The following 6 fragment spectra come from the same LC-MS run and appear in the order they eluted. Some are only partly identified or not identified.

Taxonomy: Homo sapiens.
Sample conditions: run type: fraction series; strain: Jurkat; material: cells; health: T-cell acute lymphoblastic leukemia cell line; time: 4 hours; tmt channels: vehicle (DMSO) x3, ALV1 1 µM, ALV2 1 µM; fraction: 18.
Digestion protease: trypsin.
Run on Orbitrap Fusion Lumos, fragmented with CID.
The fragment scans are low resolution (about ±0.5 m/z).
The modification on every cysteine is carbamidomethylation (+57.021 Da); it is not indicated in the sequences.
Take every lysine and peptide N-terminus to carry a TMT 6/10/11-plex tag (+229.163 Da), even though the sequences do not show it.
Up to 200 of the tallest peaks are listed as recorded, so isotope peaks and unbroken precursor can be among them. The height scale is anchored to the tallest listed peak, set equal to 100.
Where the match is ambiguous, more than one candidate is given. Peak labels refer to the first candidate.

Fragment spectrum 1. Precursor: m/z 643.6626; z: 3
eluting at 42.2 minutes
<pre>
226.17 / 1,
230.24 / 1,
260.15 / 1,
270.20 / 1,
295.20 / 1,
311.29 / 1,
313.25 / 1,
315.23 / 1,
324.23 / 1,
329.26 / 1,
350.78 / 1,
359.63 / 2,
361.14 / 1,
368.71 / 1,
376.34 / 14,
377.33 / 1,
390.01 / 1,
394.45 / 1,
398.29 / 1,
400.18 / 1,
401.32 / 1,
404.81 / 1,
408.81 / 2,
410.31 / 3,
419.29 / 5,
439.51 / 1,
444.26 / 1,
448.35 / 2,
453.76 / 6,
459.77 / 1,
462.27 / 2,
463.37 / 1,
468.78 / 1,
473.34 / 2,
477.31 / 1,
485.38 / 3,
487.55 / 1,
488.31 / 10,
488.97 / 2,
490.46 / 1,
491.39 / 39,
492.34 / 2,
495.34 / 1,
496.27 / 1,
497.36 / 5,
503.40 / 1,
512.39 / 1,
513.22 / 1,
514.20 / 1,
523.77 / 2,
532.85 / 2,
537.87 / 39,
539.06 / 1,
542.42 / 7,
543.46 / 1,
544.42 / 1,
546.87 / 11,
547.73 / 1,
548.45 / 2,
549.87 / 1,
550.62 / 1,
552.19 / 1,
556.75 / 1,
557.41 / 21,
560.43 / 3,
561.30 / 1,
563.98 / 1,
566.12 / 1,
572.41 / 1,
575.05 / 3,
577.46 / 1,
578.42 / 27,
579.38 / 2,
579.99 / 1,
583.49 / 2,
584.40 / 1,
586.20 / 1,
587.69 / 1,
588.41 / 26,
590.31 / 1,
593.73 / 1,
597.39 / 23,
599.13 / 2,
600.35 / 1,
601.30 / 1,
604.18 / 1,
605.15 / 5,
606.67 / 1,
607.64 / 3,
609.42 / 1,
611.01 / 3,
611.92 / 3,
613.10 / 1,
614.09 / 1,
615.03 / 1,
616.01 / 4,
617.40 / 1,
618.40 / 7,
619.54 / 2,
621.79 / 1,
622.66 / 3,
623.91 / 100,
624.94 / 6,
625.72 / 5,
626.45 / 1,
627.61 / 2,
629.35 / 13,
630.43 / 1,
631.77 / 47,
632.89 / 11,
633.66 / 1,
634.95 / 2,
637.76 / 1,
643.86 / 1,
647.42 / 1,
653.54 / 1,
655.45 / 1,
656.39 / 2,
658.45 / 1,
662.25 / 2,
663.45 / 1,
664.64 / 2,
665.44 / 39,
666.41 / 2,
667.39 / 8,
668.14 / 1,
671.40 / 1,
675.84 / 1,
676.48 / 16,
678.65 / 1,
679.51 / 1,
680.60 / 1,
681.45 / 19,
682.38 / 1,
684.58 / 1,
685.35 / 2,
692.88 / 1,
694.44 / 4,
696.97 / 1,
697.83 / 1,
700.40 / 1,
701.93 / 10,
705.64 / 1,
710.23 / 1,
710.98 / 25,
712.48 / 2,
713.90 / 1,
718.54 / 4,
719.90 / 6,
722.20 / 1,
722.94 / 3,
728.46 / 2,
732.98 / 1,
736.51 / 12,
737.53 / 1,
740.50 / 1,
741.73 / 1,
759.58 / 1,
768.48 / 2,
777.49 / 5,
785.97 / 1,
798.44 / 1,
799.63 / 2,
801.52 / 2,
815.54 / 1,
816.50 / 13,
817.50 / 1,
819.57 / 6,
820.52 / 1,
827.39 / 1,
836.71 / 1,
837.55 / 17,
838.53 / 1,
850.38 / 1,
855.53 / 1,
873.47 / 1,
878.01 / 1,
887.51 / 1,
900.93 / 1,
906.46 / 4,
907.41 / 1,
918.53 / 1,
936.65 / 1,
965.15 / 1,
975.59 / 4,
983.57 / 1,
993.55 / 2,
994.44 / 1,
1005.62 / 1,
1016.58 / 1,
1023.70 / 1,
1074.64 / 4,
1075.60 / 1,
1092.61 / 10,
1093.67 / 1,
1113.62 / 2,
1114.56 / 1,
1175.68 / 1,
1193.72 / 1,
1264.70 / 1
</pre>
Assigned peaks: 376.34 = y1, 377.33 = y1 isotope, 419.29 = y6++, 448.35 = b7-H3PO4++, 488.31 = b7-H2O++, 491.39 = y2, 492.34 = y2 isotope, 497.36 = b7++, 537.87 = b8-H2O++, 546.87 = b8++, 548.45 = b9-H3PO4++, 560.43 = y3-H2O, 561.30 = y3-H2O isotope, 578.42 = y3, 579.38 = y3 isotope, 588.41 = b9-H2O++, 597.39 = b9++, 623.91 = b10-H2O++, 665.44 = y4, 666.41 = y4 isotope, 667.39 = b11-H2O++, 676.48 = b11++, 681.45 = b4, 682.38 = b4 isotope, 710.98 = b12-H2O++, 718.54 = y5-H2O, 719.90 = b12++, 736.51 = y5, 737.53 = y5 isotope, 777.49 = b13++, 819.57 = y6-H2O, 820.52 = y6-H2O isotope, 837.55 = y6, 838.53 = y6 isotope, 906.46 = b6, 907.41 = b6 isotope, 975.59 = b7-H2O, 1074.64 = b8-H2O, 1075.60 = b8-H2O isotope, 1092.61 = b8, 1093.67 = b8 isotope
ID: VS(+79.97)GQPQSVTASSDK (fairly confident)
Modified residues: phosphorylation on S2
Formula: C72[13C]8H136N19[15N]2O31P
Calculated monoisotopic mass: 1927.9658 Da
Intensity explained: 62%
Taxon: Homo sapiens

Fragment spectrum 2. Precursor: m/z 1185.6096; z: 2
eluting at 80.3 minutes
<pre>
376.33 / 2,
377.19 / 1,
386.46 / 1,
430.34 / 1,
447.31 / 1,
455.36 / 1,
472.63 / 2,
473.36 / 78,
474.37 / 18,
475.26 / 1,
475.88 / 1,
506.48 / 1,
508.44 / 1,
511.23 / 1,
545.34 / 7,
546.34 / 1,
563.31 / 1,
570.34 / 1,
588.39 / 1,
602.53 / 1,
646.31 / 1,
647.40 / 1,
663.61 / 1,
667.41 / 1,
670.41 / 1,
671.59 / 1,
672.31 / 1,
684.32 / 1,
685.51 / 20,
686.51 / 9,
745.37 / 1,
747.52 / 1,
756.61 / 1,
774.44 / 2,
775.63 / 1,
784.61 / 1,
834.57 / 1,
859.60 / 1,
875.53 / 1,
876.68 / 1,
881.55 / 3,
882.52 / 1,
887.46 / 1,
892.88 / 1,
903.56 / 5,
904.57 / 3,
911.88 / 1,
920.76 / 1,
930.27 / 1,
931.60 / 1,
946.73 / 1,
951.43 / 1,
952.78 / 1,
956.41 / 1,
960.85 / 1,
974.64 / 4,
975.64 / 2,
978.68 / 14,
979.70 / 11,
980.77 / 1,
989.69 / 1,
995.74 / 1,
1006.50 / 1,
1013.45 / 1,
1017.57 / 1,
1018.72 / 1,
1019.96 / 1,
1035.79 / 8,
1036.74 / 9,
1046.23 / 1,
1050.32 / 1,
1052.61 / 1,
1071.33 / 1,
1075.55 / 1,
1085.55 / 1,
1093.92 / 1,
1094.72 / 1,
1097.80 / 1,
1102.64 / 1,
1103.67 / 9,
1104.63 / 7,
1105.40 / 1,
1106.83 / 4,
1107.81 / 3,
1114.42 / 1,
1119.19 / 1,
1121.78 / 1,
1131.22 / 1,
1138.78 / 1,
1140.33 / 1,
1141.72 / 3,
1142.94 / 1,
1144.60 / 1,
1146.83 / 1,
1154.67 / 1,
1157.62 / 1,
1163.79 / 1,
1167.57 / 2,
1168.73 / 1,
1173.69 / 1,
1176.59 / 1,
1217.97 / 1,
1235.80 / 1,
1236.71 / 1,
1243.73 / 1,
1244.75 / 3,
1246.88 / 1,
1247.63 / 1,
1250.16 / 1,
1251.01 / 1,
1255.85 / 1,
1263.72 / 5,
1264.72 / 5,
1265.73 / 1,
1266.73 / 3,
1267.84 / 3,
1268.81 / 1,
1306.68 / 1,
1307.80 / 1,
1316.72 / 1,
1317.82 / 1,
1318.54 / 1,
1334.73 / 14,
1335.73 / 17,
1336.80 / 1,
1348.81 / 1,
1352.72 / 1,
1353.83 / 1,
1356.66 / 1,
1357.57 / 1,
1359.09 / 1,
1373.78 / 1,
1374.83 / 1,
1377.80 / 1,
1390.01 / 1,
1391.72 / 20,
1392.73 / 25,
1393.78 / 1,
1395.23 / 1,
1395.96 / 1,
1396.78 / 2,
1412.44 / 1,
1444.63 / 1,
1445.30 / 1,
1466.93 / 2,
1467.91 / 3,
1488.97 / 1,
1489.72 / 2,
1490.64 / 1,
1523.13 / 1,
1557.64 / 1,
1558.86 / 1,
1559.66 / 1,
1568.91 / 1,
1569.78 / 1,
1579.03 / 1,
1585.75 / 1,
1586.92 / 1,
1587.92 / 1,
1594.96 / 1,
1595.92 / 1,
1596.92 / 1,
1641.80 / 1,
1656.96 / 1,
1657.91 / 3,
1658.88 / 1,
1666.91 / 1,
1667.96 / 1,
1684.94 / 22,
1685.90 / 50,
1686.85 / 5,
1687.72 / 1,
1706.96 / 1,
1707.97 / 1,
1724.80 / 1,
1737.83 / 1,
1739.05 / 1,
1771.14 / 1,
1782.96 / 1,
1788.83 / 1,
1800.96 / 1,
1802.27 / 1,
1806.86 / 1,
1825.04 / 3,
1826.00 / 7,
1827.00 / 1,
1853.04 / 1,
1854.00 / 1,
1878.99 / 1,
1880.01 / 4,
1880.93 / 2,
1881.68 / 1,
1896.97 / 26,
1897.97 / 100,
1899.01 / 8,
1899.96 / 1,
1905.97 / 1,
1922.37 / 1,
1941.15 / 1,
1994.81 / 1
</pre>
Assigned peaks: 473.36 = y2, 474.37 = y2 isotope, 545.34 = b3, 546.34 = b3 isotope, 685.51 = y4, 686.51 = y4 isotope, 881.55 = y6, 882.52 = y6 isotope, 903.56 = b6, 904.57 = b6 isotope, 974.64 = b7, 975.64 = b7 isotope, 978.68 = y7, 1035.79 = y8, 1103.67 = b8, 1104.63 = b8 isotope, 1106.83 = y9, 1107.81 = y9 isotope, 1263.72 = b9, 1264.72 = b9 isotope, 1266.73 = y10, 1267.84 = y10 isotope, 1334.73 = b10, 1391.72 = b11, 1684.94 = b14, 1825.04 = y15, 1880.01 = b16-NH3, 1880.93 = b16-NH3 isotope, 1896.97 = b16
ID: VTDTQEAECAGPPVPDPK selected as M+1 (confident)
Modified residues: only the fixed ones
Formula: C96[13C]8H167N23[15N]2O35S
Calculated monoisotopic mass: 2368.1986 Da
Intensity explained: 48%
Taxon: Homo sapiens

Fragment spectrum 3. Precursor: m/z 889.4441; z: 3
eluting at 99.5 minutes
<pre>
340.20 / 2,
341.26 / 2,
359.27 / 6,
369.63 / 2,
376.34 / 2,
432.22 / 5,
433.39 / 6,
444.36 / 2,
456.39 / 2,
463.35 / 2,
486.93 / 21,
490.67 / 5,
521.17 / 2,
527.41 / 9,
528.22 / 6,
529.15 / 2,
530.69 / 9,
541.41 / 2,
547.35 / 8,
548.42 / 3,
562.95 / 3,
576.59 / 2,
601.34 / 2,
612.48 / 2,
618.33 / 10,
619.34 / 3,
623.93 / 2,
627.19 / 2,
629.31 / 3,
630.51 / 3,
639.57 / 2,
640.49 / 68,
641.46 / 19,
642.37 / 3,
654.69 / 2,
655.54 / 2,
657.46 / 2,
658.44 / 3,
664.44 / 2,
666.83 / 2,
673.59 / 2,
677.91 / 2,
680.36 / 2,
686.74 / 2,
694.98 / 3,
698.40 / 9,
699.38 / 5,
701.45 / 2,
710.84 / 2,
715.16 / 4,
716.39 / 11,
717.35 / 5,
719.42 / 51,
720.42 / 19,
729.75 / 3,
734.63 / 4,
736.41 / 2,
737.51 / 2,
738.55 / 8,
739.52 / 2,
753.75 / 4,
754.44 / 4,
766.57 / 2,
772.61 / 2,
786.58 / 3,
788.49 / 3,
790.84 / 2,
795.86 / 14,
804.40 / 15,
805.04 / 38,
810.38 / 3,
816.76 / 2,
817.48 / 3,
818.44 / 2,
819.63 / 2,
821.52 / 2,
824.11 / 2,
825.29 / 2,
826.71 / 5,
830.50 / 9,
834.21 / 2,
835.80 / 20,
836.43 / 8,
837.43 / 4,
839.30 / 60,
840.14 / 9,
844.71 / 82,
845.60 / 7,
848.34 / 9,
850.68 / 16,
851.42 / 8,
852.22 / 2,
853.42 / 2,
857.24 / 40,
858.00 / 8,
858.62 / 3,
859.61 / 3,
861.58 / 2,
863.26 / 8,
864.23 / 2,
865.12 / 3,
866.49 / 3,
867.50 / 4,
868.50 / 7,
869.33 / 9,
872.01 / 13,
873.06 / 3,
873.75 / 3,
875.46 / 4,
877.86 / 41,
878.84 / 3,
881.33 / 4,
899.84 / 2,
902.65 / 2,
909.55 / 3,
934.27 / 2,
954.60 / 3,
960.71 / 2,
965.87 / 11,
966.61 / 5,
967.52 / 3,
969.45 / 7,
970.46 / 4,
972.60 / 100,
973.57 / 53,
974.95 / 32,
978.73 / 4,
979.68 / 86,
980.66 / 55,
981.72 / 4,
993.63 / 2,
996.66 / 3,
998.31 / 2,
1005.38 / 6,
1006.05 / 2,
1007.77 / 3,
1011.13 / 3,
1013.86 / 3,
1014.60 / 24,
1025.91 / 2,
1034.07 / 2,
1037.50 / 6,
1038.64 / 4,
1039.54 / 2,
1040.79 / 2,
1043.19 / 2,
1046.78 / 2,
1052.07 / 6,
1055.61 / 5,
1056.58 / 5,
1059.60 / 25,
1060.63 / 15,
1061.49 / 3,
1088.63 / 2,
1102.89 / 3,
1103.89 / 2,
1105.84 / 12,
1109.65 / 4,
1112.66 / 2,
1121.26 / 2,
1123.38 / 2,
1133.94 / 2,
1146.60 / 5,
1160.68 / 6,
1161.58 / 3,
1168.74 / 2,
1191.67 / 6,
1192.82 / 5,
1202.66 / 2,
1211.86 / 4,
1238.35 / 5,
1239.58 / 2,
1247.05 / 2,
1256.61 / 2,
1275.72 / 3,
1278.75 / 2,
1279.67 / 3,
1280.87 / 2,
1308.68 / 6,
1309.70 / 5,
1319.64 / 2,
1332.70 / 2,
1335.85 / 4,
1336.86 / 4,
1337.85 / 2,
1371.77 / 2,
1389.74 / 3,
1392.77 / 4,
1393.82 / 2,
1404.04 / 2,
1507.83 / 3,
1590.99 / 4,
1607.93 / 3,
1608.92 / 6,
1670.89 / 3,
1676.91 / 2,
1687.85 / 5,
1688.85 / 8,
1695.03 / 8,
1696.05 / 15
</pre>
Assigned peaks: 359.27 = b1, 432.22 = y4, 486.93 = y10++, 527.41 = b3, 530.69 = y11++, 547.35 = y5, 548.42 = y5 isotope, 618.33 = y6, 619.34 = y6 isotope, 640.49 = b4, 641.46 = b4 isotope, 719.42 = y7, 720.42 = y7 isotope, 738.55 = y16++, 795.86 = y17++, 804.40 = b14++, 839.30 = b15-H2O++, 844.71 = y18++, 848.34 = b15++, 850.68 = b6, 875.46 = y9, 954.60 = y10-H2O, 965.87 = y20++ or b18-H2O++, 972.60 = y10, 973.57 = y10 isotope, 974.95 = b18++, 979.68 = b7, 980.66 = b7 isotope, 1059.60 = y11, 1160.68 = y12, 1161.58 = y12 isotope, 1191.67 = b9, 1192.82 = b9 isotope, 1335.85 = b11, 1392.77 = b12, 1393.82 = b12 isotope, 1607.93 = b14, 1687.85 = y18, 1695.03 = b15
ID: EPALPLEPDSGGNTSPGVTAN(+0.98)GEAR (fairly confident)
Modified residues: deamidation on N21
Formula: C109[13C]4H181N30[15N]O43
Calculated monoisotopic mass: 2665.3034 Da
Intensity explained: 54%
Taxon: Homo sapiens

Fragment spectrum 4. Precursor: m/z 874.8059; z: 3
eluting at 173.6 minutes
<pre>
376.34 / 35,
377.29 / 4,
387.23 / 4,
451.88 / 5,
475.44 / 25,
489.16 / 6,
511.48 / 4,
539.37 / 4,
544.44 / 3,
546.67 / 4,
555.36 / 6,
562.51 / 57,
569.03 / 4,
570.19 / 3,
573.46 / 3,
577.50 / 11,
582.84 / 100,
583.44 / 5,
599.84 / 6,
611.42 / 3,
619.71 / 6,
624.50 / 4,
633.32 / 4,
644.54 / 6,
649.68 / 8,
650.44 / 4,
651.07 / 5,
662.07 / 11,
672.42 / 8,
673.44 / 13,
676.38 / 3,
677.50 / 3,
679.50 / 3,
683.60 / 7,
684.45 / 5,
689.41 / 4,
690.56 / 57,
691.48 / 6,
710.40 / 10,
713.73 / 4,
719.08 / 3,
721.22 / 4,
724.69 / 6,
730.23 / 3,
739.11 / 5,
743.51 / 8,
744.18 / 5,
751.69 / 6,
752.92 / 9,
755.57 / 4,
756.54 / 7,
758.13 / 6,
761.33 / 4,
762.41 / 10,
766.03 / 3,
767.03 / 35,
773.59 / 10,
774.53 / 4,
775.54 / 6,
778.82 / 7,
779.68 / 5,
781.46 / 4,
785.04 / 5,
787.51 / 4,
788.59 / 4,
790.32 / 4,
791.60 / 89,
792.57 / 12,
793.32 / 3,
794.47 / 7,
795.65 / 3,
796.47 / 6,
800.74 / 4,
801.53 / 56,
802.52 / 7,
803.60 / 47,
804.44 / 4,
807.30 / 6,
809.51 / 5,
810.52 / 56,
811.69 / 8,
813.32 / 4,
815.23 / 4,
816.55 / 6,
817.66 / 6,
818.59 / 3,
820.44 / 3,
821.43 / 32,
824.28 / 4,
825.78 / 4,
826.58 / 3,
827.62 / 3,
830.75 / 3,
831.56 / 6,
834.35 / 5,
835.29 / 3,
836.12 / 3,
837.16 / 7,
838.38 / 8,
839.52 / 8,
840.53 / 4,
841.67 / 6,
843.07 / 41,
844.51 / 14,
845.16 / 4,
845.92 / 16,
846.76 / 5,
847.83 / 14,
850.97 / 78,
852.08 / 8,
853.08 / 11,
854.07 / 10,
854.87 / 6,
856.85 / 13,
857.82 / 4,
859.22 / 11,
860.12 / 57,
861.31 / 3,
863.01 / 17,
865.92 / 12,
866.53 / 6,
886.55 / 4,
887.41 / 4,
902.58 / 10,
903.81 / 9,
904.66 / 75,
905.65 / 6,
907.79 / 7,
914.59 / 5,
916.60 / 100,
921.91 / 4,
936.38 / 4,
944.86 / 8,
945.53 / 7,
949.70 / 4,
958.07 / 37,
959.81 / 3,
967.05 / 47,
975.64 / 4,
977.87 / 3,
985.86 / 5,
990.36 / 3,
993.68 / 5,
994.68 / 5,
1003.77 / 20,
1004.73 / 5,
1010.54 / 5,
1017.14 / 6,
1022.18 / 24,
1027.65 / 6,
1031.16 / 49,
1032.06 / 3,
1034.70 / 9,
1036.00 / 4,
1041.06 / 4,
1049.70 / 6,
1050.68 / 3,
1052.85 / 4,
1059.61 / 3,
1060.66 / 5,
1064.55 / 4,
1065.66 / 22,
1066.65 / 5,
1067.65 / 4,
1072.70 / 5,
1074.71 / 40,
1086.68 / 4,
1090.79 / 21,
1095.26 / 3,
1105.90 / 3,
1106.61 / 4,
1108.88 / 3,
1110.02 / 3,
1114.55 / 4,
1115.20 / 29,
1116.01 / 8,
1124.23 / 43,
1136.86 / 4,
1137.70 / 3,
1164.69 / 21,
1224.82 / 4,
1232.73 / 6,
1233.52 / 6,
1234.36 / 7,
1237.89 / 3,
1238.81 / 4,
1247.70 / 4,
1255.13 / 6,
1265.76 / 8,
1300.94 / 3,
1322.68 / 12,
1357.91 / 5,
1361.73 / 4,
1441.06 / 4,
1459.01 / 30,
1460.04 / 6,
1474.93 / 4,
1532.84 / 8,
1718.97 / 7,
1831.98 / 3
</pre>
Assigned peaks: 376.34 = y1, 377.29 = y1 isotope, 475.44 = y2, 544.44 = y3-H2O, 562.51 = y3, 582.84 = b7++, 644.54 = b3, 662.07 = b9++, 673.44 = y4-NH3, 690.56 = y4, 691.48 = y4 isotope, 710.40 = b10++, 767.03 = b11++, 773.59 = b4 or y5-H2O, 791.60 = y5, 792.57 = y5 isotope, 801.53 = b12-H2O++, 810.52 = b12++, 860.12 = b13++, 902.58 = b5, 904.66 = y6, 905.65 = y6 isotope, 916.60 = b14++, 958.07 = b15-H2O++, 967.05 = b15++, 1003.77 = y7, 1004.73 = y7 isotope, 1022.18 = b16-H2O++, 1031.16 = b16++, 1049.70 = b6, 1050.68 = b6 isotope, 1065.66 = b17-H2O++, 1074.71 = b17++, 1090.79 = y8, 1115.20 = b18-H2O++, 1124.23 = b18++, 1164.69 = b7, 1247.70 = b8-H2O, 1265.76 = b8, 1300.94 = y10, 1322.68 = b9, 1357.91 = y11, 1459.01 = y12, 1460.04 = y12 isotope, 1532.84 = b11, 1718.97 = b13, 1831.98 = b14
ID: REEEEFN(+0.98)TGPLSVLTQSVK (confident)
Modified residues: deamidation on N7
Formula: C109[13C]8H190N26[15N]2O39
Calculated monoisotopic mass: 2621.3954 Da
Intensity explained: 56%
Taxon: Homo sapiens

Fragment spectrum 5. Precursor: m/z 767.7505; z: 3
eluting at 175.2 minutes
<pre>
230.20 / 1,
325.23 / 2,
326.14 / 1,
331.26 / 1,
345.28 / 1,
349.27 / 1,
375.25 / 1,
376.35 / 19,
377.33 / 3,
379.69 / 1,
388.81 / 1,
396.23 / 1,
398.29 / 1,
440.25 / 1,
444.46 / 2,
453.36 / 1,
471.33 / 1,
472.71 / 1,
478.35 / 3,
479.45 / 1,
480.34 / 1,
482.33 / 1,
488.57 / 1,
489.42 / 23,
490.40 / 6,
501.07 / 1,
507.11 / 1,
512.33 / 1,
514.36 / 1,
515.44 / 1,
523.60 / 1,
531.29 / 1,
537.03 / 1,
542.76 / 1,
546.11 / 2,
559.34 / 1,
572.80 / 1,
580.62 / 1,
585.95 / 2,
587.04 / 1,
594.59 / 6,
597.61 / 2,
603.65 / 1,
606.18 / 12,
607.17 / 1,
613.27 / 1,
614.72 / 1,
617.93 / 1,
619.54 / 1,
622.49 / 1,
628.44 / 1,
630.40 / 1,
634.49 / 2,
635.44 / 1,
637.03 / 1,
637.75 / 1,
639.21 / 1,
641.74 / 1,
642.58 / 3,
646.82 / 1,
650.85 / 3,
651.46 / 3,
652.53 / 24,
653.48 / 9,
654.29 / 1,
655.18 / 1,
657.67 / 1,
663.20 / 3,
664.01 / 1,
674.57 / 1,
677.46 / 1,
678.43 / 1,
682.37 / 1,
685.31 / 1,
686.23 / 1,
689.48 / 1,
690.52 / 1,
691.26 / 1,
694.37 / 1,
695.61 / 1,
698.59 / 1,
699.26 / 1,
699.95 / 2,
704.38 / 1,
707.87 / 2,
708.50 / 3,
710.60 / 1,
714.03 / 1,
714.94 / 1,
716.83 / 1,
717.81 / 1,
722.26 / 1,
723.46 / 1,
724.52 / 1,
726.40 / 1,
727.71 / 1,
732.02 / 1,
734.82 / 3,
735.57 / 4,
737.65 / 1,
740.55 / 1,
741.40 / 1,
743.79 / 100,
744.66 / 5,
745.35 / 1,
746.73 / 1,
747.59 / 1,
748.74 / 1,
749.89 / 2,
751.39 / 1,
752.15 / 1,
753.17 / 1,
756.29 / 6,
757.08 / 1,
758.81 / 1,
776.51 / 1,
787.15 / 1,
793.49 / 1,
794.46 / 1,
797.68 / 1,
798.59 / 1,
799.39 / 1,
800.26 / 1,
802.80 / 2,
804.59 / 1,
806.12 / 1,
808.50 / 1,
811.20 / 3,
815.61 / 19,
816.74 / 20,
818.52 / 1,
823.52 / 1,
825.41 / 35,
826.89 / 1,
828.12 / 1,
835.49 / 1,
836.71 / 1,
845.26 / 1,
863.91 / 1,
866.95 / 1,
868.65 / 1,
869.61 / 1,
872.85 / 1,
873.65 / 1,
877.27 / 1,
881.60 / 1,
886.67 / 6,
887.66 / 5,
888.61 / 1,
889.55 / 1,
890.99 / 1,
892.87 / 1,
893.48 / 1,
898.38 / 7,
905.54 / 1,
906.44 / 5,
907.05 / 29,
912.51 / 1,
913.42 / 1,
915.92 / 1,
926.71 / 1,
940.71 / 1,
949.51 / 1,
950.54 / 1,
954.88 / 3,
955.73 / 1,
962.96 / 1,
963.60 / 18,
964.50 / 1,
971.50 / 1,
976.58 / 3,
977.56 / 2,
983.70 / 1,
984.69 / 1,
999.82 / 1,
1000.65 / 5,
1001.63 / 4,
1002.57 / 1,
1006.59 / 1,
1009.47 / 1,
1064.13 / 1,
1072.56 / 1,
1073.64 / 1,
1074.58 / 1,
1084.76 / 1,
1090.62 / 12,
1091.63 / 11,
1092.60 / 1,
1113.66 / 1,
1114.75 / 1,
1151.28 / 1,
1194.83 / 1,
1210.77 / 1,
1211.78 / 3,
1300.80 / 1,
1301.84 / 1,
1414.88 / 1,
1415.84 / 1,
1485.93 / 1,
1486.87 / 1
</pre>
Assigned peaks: 376.35 = y1, 377.33 = y1 isotope, 478.35 = b2, 479.45 = b2 isotope, 489.42 = y2, 490.40 = y2 isotope, 594.59 = b9++, 606.18 = y8++, 650.85 = b10++, 652.53 = y3, 653.48 = y3 isotope, 663.20 = y9++, 743.79 = b12++, 815.61 = y4, 886.67 = y5, 906.44 = b14++, 976.58 = b7, 977.56 = b7 isotope, 1000.65 = y6, 1090.62 = b8
ID: TFPNSEANPLNAYYLK selected as M+1 (tentative); TFPNSEANPLN(+0.98)AYYLK (doubtful); TFPNSEAN(+0.98)PLNAYYLK (doubtful)
The extra dalton could be deamidation or an isotope peak.
Taxon: Homo sapiens

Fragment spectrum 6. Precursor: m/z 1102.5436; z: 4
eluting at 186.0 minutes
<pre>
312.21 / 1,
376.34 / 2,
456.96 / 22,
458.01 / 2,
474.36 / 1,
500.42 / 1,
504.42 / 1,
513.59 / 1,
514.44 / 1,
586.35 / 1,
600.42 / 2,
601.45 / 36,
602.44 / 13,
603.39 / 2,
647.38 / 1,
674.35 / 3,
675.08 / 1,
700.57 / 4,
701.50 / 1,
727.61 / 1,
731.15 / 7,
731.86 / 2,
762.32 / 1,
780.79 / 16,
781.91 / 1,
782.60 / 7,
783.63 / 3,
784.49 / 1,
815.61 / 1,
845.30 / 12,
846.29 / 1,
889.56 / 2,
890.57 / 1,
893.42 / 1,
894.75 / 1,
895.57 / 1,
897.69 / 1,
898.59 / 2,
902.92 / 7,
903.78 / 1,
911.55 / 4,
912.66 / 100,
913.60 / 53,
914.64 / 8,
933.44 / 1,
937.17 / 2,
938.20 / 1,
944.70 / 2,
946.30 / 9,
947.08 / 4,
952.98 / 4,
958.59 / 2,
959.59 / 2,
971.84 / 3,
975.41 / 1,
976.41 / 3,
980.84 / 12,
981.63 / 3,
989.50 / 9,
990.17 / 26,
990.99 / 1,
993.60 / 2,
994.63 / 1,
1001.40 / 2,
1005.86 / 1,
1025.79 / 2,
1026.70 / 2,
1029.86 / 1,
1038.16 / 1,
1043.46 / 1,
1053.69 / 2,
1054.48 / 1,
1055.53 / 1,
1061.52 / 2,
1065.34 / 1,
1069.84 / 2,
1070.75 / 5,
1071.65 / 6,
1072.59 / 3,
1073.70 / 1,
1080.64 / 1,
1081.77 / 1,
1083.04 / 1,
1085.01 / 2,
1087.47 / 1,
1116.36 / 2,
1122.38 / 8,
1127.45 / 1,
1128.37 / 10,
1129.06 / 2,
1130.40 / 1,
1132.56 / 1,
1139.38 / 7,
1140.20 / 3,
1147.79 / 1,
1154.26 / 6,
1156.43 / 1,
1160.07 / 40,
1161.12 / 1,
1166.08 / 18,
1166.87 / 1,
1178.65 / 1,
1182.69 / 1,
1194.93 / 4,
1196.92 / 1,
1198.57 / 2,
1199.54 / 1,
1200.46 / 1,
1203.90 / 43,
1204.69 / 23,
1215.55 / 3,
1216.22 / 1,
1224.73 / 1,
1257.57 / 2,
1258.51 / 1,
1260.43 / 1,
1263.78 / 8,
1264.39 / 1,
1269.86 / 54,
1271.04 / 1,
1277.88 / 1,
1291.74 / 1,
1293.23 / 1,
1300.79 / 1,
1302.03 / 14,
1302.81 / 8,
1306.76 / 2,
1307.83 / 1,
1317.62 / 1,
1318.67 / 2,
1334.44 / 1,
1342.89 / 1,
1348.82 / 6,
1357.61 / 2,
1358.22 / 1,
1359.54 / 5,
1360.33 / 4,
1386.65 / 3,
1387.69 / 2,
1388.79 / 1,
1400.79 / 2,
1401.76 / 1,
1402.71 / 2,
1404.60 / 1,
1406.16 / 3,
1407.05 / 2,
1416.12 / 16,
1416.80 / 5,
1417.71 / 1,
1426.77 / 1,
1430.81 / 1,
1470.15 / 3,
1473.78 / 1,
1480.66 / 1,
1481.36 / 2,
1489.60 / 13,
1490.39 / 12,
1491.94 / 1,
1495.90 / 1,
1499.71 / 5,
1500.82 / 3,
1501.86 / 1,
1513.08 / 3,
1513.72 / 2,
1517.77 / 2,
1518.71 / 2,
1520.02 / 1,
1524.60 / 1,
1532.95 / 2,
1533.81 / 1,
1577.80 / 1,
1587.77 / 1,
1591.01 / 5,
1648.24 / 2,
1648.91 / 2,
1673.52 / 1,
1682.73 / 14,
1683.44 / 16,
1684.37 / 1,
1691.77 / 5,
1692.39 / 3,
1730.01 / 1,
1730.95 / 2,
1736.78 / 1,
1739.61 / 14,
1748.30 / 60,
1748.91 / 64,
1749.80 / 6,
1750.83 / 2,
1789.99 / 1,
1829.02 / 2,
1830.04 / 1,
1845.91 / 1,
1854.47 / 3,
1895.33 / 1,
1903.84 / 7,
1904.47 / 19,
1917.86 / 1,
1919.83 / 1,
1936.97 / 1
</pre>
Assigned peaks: 376.34 = y1, 456.96 = y6++, 601.45 = y3, 602.44 = y3 isotope, 700.57 = y4, 701.50 = y4 isotope, 845.30 = b13++ or y13++, 912.66 = y6, 913.60 = y6 isotope, 946.30 = b15++, 990.17 = b16++, 1203.90 = b20++, 1302.03 = y22++ or b22++, 1348.82 = b10, 1416.12 = b24++, 1489.60 = b25++, 1591.01 = b27++, 1682.73 = b29-H2O++, 1691.77 = b29++, 1739.61 = b30-H2O++, 1748.30 = b30++, 1854.47 = b32++
ID: VEQ(+0.98)PVPDHSELVEDSSPDSEPVDLFSDDSIPDVPQK (tentative); VEQPVPDHSELVEDSSPDSEPVDLFSDDSIPDVPQK selected as M+1 (tentative)
The extra dalton could be deamidation or an isotope peak.
Taxon: Homo sapiens